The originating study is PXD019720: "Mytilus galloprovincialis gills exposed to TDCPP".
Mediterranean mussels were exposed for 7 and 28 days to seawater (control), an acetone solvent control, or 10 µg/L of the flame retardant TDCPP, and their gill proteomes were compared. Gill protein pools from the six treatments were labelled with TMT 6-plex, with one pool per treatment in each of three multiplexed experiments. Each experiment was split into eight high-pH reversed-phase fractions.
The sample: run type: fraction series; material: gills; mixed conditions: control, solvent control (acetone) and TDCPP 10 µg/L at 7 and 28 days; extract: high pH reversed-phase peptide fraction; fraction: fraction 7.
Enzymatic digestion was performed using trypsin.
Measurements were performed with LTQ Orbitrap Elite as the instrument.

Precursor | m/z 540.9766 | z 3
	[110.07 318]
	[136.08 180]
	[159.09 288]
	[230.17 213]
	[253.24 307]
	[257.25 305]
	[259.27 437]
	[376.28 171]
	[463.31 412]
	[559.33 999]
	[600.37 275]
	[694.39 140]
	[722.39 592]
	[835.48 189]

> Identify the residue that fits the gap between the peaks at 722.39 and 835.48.
Gap of 113.09 observed, consistent with residue mass 113.08 for leucine or isoleucine (L/I).

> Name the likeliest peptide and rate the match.
[TMT6plex]-TIDYIWHSK[TMT6plex] [0.99]

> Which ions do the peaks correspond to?
110.07	immonium H
136.08	immonium Y
159.09	immonium W
230.17	tag ion
376.28	y1
463.31	y2
559.33	b3
600.37	y3
694.39	a4
722.39	b4
835.48	b5